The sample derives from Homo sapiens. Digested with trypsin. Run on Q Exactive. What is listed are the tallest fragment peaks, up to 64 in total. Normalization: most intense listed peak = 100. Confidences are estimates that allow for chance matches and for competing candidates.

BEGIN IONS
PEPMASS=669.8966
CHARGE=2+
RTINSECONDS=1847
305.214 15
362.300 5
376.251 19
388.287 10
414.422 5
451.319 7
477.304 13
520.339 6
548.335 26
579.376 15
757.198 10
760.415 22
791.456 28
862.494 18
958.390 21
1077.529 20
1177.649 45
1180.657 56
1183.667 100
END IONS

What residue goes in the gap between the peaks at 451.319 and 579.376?
The two peaks differ by 128.057; this matches glutamine (Q), residue mass 128.059.

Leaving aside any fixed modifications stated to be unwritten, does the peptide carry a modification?
Yes. Modification entry: a TMTpro tag on the N-terminus and a TMTpro tag on K7.

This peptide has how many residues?
Number of residues: 7.

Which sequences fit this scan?
(+304.21)-ATAPDQK(+304.21)
Match probability: 99%
Lower-ranked matches: none in contention

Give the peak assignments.
305.214: whole tag
376.251: b1
451.319: y1
520.339: a3
548.335: b3
579.376: y2
760.415: b5
791.456: y4
862.494: y5

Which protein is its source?
Microtubule nucleation factor SSNA1 (SSNA1, O43805), residues 106 to 112.

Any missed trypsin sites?
Missed cleavages: none.

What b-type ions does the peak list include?
b1, b3 and b5.

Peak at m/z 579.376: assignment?
m/z 579.376 is y2: the last 2 residues (QK), charge 1+.